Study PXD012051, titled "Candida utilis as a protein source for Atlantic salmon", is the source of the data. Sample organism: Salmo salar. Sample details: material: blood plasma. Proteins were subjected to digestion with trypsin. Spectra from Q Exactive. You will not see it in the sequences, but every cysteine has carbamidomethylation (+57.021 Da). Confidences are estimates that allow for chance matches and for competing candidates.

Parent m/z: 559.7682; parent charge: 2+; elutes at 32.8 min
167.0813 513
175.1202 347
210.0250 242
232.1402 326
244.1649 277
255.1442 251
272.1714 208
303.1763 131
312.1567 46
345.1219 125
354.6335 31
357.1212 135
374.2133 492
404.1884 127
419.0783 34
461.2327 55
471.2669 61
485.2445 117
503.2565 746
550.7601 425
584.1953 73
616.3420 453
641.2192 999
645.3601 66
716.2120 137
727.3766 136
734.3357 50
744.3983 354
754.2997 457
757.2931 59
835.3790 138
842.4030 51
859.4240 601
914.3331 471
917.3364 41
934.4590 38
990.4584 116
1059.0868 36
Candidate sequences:
#1 QMDQLEAQR (99%)
Theoretical neutral mass: 1117.5186 Da; Source protein: Fibrinogen alpha chain (LOC106578169, A0A1S3N9Y0); Protein positions: 200-208; Organism: Salmo salar; Precursor neutral mass: 1117.522 Da; Order taken from the database: none
Peak annotations: {"y1": 175.1202, "y2": 303.1763, "b3-H2O": 357.1212, "y3": 374.2133, "y4-H2O": 485.2445, "y4": 503.2565, "precursor-H2O^2+": 550.7601, "y5": 616.3420, "y6-NH3": 727.3766, "y6": 744.3983, "y7-NH3": 842.4030, "y7": 859.4240, "y8": 990.4584}